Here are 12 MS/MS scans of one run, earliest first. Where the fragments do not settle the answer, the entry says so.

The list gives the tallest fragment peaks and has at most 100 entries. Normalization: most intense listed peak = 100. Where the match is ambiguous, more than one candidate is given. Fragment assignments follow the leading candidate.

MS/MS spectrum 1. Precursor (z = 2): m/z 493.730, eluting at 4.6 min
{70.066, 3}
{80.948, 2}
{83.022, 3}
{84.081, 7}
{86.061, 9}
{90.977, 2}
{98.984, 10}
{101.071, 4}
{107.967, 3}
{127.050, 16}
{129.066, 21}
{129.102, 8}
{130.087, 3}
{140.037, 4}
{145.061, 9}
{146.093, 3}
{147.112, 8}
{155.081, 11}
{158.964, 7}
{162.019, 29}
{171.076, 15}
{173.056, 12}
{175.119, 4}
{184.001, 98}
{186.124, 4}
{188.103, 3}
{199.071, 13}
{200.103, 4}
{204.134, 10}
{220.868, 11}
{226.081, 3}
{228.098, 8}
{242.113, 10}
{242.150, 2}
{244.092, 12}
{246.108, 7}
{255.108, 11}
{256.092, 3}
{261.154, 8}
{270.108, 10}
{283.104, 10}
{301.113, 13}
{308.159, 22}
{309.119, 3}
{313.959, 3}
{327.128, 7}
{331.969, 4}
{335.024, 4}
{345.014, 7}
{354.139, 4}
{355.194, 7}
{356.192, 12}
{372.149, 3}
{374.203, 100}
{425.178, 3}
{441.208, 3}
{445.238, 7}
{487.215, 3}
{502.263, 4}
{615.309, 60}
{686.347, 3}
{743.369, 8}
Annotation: 147.112 (y1) | 204.134 (y2) | 261.154 (y3) | 374.203 (y4) | 445.238 (y5) | 502.263 (y6) | 615.309 (y7) | 308.159 (y7++) | 686.347 (y8) | 743.369 (y9) | 173.056 (b2) | 244.092 (b3) | 301.113 (b4) | 372.149 (b5) | 129.102 (y1-H2O) | 130.087 (y1-NH3) | 186.124 (y2-H2O) | 356.192 (y4-H2O) | 226.081 (b3-H2O) | 283.104 (b4-H2O) | 354.139 (b5-H2O) | 145.061 (a2) | 101.071 (internal AG-CO) | 129.066 (internal AG) | 171.076 (internal P[Oxidation]G) | 200.103 (internal AGA) | 228.098 (internal P[Oxidation]GG) | 242.113 (internal GAP[Oxidation]) | 70.066 (Imm-P) | 84.081 (Imm-K-NH3)
Peptide call: GDAGAP[Oxidation]GAP[Oxidation]GGK (90%)

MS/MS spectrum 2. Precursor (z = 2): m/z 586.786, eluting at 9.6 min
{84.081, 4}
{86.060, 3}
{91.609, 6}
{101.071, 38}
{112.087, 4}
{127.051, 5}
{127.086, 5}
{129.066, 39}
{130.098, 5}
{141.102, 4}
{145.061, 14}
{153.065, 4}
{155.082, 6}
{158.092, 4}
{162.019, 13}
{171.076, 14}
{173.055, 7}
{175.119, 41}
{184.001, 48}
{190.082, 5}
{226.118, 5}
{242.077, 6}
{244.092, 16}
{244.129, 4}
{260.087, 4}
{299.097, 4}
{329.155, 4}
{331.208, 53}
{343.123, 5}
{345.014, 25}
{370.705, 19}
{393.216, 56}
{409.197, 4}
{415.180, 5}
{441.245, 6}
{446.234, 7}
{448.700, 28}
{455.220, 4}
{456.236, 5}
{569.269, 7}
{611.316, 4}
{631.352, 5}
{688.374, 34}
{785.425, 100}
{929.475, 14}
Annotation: 175.119 (y1) | 331.208 (y3) | 446.234 (y4) | 631.352 (y5) | 688.374 (y6) | 785.425 (y7) | 393.216 (y7++) | 929.475 (y9) | 129.066 (b2) | 244.092 (b3) | 158.092 (y1-NH3) | 456.236 (y9-H2O++) | 101.071 (a2) | 127.051 (internal GS-H2O) | 127.086 (internal PG-CO) | 145.061 (internal GS) | 155.082 (internal PG) | 173.055 (internal DG) | 242.077 (internal DGS-H2O) | 260.087 (internal DGS) | 455.220 (internal PGK[Carbamidomethyl]D) | 611.316 (internal PGK[Carbamidomethyl]DGV) | 112.087 (Imm-R-NH3)
Peptide call: GADGSPGK[Carbamidomethyl]DGVR (75%)

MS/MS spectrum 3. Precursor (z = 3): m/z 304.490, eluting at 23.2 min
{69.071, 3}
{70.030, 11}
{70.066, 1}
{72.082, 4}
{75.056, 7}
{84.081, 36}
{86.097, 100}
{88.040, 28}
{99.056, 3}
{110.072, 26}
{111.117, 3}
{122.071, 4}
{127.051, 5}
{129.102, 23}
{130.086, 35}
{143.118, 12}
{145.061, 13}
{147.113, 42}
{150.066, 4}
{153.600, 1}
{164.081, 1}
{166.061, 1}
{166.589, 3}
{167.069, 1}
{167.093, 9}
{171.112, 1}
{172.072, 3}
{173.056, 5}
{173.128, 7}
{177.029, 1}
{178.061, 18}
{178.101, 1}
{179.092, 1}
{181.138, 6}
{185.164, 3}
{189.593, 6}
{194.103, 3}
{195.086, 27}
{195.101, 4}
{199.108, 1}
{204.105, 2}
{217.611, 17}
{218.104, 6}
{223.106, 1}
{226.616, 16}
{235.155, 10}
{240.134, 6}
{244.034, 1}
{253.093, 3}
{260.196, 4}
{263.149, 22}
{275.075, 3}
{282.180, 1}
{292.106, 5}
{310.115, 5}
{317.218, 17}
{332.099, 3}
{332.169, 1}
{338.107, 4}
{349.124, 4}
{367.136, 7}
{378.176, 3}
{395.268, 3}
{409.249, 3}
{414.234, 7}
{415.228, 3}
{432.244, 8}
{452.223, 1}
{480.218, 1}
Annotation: 147.113 (y1) | 260.196 (y2) | 317.218 (y3) | 432.244 (y4) | 195.086 (b2) | 310.115 (b3) | 367.136 (b4) | 480.218 (b5) | 129.102 (y1-H2O) | 130.086 (y1-NH3) | 414.234 (y4-H2O) | 292.106 (b3-H2O) | 349.124 (b4-H2O) | 167.093 (a2) | 452.223 (a5) | 143.118 (internal GL-CO) | 145.061 (internal N[Deamidated]G-CO) | 171.112 (internal GL) | 173.056 (internal N[Deamidated]G) | 253.093 (internal HN[Deamidated]) | 84.081 (Imm-K-NH3) | 86.097 (Imm-L/I) | 88.040 (Imm-D) | 110.072 (Imm-H)
Peptide call: GHN[Deamidated]GLDGLK (99%)

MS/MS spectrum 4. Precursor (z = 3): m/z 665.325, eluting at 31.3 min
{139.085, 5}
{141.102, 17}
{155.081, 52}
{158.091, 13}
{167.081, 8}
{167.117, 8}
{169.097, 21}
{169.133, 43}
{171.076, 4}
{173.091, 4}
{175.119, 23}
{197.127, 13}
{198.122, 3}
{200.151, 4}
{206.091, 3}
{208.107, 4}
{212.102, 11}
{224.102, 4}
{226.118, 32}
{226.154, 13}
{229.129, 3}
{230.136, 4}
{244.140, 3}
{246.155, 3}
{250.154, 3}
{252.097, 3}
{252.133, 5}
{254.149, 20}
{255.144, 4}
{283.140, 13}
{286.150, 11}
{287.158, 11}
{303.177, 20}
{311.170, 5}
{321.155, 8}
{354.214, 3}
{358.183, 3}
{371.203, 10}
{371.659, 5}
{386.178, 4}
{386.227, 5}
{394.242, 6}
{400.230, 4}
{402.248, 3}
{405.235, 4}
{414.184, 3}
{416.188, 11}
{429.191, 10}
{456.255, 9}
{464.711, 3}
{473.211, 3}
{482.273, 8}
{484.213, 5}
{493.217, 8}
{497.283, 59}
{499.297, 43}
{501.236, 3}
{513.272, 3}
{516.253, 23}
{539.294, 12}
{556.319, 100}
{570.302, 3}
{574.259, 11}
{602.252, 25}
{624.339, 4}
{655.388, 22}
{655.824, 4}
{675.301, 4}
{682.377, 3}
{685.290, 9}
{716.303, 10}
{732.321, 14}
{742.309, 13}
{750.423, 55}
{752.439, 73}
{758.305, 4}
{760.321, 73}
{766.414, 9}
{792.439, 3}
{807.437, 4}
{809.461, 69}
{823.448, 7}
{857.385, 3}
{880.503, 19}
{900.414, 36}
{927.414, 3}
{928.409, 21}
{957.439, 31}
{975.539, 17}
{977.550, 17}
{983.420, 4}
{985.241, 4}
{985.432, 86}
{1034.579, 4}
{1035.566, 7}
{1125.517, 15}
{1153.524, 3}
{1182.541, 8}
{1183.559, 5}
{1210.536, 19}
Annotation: none made
Peptide call: unassigned

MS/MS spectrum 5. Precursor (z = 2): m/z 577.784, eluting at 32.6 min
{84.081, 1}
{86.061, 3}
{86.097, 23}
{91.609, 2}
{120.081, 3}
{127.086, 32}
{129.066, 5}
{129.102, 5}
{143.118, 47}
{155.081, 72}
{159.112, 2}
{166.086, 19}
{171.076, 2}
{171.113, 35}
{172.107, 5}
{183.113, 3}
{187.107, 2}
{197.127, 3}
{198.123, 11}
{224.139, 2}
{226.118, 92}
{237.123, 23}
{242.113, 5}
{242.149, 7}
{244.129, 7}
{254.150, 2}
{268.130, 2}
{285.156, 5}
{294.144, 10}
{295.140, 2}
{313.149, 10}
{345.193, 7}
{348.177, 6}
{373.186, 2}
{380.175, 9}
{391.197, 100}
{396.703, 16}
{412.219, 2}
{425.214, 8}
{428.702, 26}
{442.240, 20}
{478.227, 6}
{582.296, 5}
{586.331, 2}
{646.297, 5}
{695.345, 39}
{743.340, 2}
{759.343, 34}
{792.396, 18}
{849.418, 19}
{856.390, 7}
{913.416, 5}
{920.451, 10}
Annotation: 442.240 (y4) | 646.297 (y6) | 759.343 (y7) | 380.175 (y7++) | 856.390 (y8) | 428.702 (y8++) | 913.416 (y9) | 171.113 (b2) | 242.149 (b3) | 425.214 (y4-NH3) | 582.296 (y6-CH4SO) | 695.345 (y7-CH4SO) | 348.177 (y7-CH4SO++) | 792.396 (y8-CH4SO) | 396.703 (y8-CH4SO++) | 849.418 (y9-CH4SO) | 920.451 (y10-CH4SO) | 224.139 (b3-H2O) | 143.118 (a2) | 226.118 (internal AGP) | 268.130 (internal GPP[Oxidation]) | 86.097 (Imm-L/I)
Peptide call: GLAGPP[Oxidation]GM[Oxidation]P[Oxidation]GPR (60%); or GLAGPP[Oxidation]GM[Oxidation]PGP[Oxidation]R (10%)
Localization is not certain.

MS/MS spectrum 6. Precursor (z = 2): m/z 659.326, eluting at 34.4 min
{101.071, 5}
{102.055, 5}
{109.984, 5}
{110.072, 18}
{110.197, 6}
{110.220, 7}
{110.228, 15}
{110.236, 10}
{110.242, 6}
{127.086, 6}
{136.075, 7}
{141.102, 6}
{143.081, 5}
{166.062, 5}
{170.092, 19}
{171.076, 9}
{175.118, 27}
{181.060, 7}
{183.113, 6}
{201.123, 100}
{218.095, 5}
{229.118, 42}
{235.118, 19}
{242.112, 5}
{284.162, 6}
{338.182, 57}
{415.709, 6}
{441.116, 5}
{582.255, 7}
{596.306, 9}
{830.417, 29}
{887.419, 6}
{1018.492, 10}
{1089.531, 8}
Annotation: 175.118 (y1) | 338.182 (y2) | 830.417 (y6) | 415.709 (y6++) | 1018.492 (y8) | 1089.531 (y9) | 229.118 (b2) | 201.123 (a2) | 102.055 (Imm-E) | 110.072 (Imm-H) | 136.075 (Imm-Y)
Peptide call: DIASTP[Oxidation]HELYR (35%); or DIASTPH[Oxidation]ELYR (5%)
Localization is not certain.

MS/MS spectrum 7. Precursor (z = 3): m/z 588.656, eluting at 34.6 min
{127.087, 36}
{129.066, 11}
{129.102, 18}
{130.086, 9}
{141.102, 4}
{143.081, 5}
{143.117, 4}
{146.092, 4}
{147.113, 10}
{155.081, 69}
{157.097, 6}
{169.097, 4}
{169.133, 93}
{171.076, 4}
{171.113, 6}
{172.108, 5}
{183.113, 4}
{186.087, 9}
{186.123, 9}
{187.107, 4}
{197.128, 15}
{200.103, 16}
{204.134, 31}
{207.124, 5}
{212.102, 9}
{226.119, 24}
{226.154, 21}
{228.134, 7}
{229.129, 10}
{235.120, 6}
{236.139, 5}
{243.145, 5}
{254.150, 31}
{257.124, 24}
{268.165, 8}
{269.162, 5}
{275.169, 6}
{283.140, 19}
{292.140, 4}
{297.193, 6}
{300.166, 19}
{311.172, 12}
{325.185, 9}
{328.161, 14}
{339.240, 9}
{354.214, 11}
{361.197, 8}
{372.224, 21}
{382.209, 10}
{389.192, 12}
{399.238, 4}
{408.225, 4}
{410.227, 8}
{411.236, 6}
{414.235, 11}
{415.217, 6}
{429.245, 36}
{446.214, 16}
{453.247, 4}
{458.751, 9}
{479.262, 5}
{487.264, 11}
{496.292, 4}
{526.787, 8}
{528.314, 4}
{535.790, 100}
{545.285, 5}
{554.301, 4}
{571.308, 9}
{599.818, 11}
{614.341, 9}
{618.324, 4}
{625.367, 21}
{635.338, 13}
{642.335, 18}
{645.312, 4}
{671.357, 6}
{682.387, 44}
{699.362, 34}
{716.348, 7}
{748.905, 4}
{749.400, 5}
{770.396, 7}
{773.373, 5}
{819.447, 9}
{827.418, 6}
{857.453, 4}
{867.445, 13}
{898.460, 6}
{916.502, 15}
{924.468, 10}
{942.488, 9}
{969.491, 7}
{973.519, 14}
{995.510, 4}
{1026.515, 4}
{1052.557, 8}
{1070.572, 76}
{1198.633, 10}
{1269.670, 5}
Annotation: 147.113 (y1) | 204.134 (y2) | 275.169 (y3) | 372.224 (y4) | 429.245 (y5) | 528.314 (y6) | 625.367 (y7) | 682.387 (y8) | 819.447 (y9) | 410.227 (y9++) | 916.502 (y10) | 458.751 (y10++) | 973.519 (y11) | 487.264 (y11++) | 1070.572 (y12) | 535.790 (y12++) | 571.308 (y13++) | 1198.633 (y14) | 599.818 (y14++) | 1269.670 (y15) | 635.338 (y15++) | 699.362 (y17++) | 748.905 (y18++) | 171.113 (b2) | 268.165 (b3) | 129.102 (y1-H2O) | 130.086 (y1-NH3) | 186.123 (y2-H2O) | 187.107 (y2-NH3) | 354.214 (y4-H2O) | 143.117 (a2) | 200.103 (internal GAA) | 226.119 (internal GAP) | 228.134 (internal VGA) | 254.150 (internal GPV) | 257.124 (internal GAAG) | 283.140 (internal GAPG) | 292.140 (internal GPH) | 311.172 (internal GPVG) | 325.185 (internal PVGA) | 389.192 (internal PGPH) | 446.214 (internal PGPHG) | 453.247 (internal PVGAAG) | 479.262 (internal PVGPAG) | 545.285 (internal PHGPVG) | 749.400 (y18++ iso1)
Peptide call: IGPVGAAGAPGPHGPVGPAGK (99%)

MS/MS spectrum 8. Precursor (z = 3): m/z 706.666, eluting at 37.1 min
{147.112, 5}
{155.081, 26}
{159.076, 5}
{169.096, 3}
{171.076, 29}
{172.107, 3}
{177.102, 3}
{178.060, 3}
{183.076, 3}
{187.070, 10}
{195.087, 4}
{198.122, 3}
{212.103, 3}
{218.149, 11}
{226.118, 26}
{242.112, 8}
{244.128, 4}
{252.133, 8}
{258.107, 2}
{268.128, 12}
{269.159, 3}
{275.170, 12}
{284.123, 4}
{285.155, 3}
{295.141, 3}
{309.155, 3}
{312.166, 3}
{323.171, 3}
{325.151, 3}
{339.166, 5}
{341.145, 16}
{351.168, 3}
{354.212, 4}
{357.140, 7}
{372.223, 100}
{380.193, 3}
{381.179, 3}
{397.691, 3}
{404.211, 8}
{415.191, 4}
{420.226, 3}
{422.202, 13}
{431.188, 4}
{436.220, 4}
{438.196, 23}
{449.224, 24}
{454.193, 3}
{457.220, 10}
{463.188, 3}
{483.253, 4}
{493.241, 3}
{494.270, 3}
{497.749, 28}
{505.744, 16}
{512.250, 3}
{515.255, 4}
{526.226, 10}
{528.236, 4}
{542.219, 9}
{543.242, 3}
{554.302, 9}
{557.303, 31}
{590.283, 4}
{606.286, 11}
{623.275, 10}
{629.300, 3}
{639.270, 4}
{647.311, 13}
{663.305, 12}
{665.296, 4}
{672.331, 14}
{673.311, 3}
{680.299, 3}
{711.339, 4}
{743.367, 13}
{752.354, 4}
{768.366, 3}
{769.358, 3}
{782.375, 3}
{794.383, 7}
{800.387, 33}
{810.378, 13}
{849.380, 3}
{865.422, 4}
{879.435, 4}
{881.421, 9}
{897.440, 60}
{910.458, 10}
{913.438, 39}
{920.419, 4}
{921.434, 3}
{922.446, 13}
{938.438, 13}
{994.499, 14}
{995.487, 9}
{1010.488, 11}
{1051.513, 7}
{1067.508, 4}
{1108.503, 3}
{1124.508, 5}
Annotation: 147.112 (y1) | 218.149 (y2) | 275.170 (y3) | 372.223 (y4) | 557.303 (y6) | 672.331 (y7) | 743.367 (y8) | 800.387 (y9) | 897.440 (y10) | 449.224 (y10++) | 994.499 (y11) | 497.749 (y11++) | 1051.513 (y12) | 881.421 (y20++) | 187.070 (b2) | 357.140 (b4) | 454.193 (b5) | 849.380 (b10) | 1124.508 (b13) | 354.212 (y4-H2O) | 483.253 (y5-NH3) | 782.375 (y9-H2O) | 879.435 (y10-H2O) | 159.076 (a2) | 155.081 (internal GP) | 169.096 (internal PA) | 171.076 (internal P[Oxidation]G) | 198.122 (internal QP-CO) | 226.118 (internal QP) | 252.133 (internal GPP) | 268.128 (internal P[Oxidation]GP) | 309.155 (internal GPPG) | 323.171 (internal AGPP) | 325.151 (internal GPP[Oxidation]G) | 339.166 (internal P[Oxidation]GPA) | 341.145 (internal PGAD) | 381.179 (internal P[Oxidation]GPP[Oxidation]) | 436.220 (internal PP[Oxidation]GPA) | 438.196 (internal P[Oxidation]GPP[Oxidation]G) | 493.241 (internal PP[Oxidation]GPAG) | 526.226 (internal PGADGQ)
Peptide call: GEP[Oxidation]GPP[Oxidation]GPAGFAGPPGADGQPGAK (55%)

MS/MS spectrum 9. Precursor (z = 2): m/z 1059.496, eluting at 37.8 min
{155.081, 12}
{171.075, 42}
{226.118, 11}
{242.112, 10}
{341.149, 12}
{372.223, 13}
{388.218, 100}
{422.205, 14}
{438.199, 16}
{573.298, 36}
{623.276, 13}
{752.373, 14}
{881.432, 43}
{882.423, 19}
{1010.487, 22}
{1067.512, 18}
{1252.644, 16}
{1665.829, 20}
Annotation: 388.218 (y4) | 573.298 (y6) | 1010.487 (y11) | 1067.512 (y12) | 341.149 (b4) | 438.199 (b5) | 155.081 (internal PG) | 171.075 (internal P[Oxidation]G) | 226.118 (internal GPA) | 242.112 (internal QP[Oxidation]) | 422.205 (internal PGPP[Oxidation]G)
Peptide call: GEPGPP[Oxidation]GPAGFAGPPGADGQP[Oxidation]GAK (25%); or GEP[Oxidation]GPPGPAGFAGPPGADGQP[Oxidation]GAK (10%)
Localization is not certain.

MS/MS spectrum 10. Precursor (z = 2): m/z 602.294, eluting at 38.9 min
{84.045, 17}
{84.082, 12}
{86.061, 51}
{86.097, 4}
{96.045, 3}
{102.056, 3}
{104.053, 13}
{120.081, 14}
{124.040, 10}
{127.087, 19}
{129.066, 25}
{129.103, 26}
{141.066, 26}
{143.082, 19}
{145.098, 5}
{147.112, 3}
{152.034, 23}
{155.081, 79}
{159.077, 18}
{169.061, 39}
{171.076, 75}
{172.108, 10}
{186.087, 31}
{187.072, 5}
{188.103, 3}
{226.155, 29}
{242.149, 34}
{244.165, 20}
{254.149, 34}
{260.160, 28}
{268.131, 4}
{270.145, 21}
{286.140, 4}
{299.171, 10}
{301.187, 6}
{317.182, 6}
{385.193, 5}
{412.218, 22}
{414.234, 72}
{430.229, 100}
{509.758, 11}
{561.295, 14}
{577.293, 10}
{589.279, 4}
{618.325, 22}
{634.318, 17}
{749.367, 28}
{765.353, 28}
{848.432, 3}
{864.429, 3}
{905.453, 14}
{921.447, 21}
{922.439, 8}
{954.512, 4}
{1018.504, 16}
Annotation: 147.112 (y1) | 244.165 (y2) | 301.187 (y3) | 414.234 (y4) | 618.325 (y6) | 749.367 (y7) | 848.432 (y8) | 905.453 (y9) | 1018.504 (y10) | 509.758 (y10++) | 186.087 (b2) | 129.103 (y1-H2O) | 226.155 (y2-H2O) | 169.061 (b2-NH3) | 268.131 (internal P[Oxidation]GP) | 270.145 (internal P[Oxidation]GV) | 84.045 (Imm-Q-NH3) | 84.082 (Imm-K-NH3) | 104.053 (Imm-M) | 120.081 (Imm-F)
Peptide call: GQP[Oxidation]GVMGFP[Oxidation]GPK (40%); or GQPGVMGFP[Oxidation]GP[Oxidation]K (25%); or GQP[Oxidation]GVMGFPGP[Oxidation]K (10%)
Localization is not certain.

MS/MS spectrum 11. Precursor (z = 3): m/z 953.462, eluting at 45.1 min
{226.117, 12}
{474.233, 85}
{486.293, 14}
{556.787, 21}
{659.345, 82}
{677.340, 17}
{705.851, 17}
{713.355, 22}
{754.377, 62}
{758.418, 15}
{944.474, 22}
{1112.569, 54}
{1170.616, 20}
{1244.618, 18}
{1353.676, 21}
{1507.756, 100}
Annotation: 474.233 (y4) | 659.345 (y6) | 758.418 (y7) | 944.474 (y9) | 1112.569 (y11) | 556.787 (y11++) | 1353.676 (y14) | 677.340 (y14++) | 705.851 (y15++) | 1507.756 (y16) | 754.377 (y16++) | 226.117 (internal GPA)
Peptide call: GEQGPP[Oxidation]GPP[Oxidation]GFQGLPGPSGPAGEVGKP[Oxidation]GER (30%)

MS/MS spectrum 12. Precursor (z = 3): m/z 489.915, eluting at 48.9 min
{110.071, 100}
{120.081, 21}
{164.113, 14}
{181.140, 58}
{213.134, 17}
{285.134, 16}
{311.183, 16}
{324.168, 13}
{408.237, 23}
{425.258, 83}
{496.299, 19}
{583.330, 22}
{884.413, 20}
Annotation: 583.330 (y6) | 311.183 (b3) | 496.299 (b5) | 884.413 (b9)
Peptide call: RGPKGDSGEQGPPGK selected as M+1 (30%)

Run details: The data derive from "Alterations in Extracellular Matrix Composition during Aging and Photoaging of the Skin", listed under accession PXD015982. Sample source (organism): Homo sapiens. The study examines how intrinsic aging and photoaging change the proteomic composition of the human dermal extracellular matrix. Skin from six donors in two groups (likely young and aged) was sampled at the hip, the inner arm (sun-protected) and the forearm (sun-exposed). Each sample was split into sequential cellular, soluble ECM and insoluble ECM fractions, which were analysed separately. Experimental condition: material: skin, forearm (sun-exposed). The peptides result from digestion with trypsin. Source instrument: LTQ Orbitrap Velos.